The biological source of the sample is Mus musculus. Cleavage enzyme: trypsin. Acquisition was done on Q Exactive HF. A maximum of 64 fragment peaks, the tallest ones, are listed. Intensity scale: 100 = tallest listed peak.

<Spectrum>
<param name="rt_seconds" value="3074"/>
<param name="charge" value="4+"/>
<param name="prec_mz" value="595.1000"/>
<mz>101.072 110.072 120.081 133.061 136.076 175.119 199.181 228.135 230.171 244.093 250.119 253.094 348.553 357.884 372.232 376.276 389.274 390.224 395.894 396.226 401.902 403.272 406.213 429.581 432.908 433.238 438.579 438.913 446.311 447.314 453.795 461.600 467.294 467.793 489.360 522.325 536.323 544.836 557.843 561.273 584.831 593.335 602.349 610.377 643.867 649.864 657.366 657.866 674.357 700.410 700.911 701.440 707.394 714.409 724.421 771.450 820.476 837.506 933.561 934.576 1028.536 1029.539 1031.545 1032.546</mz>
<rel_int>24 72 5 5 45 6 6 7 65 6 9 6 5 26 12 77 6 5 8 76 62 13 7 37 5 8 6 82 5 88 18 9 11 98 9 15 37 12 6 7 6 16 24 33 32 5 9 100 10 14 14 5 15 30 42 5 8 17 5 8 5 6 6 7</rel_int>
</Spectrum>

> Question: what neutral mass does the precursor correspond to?
Multiplying (m/z − 1.00728) by 4 gives a neutral mass of 2376.371 Da.

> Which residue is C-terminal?
K, that is, lysine.

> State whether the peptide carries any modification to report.
Yes; a TMT 6/10/11-plex tag on the N-terminus, a TMT 6/10/11-plex tag on K2 and a TMT 6/10/11-plex tag on K14.

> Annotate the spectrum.
imm(Q) (101.072), imm(H) (110.072), imm(F) (120.081), imm(Y) (136.076), int LN (228.135), whole tag (230.171), int DQ (244.093), int HD (253.094), b5^3 (357.884), y1 (376.276), b6^3 (396.226), b3^2 (403.272), b7^3 (438.913), y2 (447.314), b4^2 (467.793), b5^2 (536.323), b6-H2O^2 (584.831), y3 (610.377), b7^2 (657.866), y4-NH3 (707.394), b8^2 (714.409), y4 (724.421), y5-NH3 (820.476), y5 (837.506), y6-NH3 (933.561), b4 (934.576)

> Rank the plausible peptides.
[TMT6plex]-FK[TMT6plex]AEHDQLLLNYAK[TMT6plex]
Posterior probability: 0.90

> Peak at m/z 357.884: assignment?
The peak at m/z 357.884 is assigned to b5^3, which represents the first 5 residues (FKAEH), charge 3+.

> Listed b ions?
b3, b4, b5, b6, b7 and b8.

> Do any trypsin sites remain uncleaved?
1: after K2.

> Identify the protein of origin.
Lamin-B1 (Lmnb1, P14733), residues 111 to 124.